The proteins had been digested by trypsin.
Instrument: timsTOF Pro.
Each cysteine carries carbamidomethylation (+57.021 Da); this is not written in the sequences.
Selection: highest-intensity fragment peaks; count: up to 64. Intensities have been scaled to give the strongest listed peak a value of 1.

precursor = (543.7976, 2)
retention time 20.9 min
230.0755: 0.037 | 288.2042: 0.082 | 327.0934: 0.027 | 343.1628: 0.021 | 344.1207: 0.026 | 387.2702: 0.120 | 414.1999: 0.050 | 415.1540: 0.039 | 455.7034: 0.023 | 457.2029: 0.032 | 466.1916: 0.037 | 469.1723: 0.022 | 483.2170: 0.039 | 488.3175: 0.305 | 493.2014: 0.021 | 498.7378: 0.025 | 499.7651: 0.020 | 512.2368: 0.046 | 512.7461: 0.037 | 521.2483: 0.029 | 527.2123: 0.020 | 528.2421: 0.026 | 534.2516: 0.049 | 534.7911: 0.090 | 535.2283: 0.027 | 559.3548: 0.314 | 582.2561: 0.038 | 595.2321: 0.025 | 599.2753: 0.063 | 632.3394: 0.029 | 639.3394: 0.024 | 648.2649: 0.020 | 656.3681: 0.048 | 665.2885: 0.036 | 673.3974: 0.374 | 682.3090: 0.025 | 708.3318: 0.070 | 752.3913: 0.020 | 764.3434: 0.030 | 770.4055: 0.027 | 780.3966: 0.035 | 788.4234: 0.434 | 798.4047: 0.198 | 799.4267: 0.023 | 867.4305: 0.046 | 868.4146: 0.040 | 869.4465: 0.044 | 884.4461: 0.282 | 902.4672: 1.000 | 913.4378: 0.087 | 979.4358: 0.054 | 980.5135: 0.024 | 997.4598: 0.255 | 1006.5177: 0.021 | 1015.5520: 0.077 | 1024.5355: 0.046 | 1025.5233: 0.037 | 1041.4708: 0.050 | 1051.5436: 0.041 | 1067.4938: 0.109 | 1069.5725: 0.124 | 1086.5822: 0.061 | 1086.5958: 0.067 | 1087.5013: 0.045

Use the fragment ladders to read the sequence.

From precursor m/z 543.7976 and charge 2+, the neutral mass comes to 1085.581 Da.

Beginning at water plus a proton (19.018), read the y ions from the C-terminus:
y2 288.2042: +269.1864 = a gap that fits L/I + R (order open)
y3 387.2702: +99.0660 = V
y4 488.3175: +101.0473 = T
y5 559.3548: +71.0373 = A
y6 673.3974: +114.0426 = N
y7 788.4234: +115.0260 = D
y8 902.4672: +114.0438 = N
y9 1015.5520: +113.0848 = L/I
Between the last y ion and the whole peptide (MH+): 71.04 = A

b ladder, read from the N-terminal end, beginning with a proton (1.007):
b(n) 414.1999: +413.1926 = residues left unassigned
b(n) 528.2421: +114.0422 = N
b(n) 599.2753: +71.0332 = A

Combined: ALNDNATV<269.1864>. These steps give only the mass of each gap. Read L as L or I.

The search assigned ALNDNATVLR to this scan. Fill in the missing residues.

- LR: calculated 269.185, observed 269.1864
Whole peptide: calculated 1085.583 Da, measured 1085.581.

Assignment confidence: 99%
Annotated peaks:
230.0755 internal ND
288.2042 y2
343.1628 internal LND
344.1207 internal NDN
387.2702 y3
414.1999 b4
415.1540 internal NDNA
457.2029 internal LNDN
488.3175 y4
499.7651 y9-NH3 2+
528.2421 b5
534.7911 p-H2O 2+
559.3548 y5
582.2561 b6-NH3
599.2753 b6
656.3681 y6-NH3
673.3974 y6
682.3090 b7-H2O
788.4234 y7
902.4672 y8
1015.5520 y9
1086.5822 p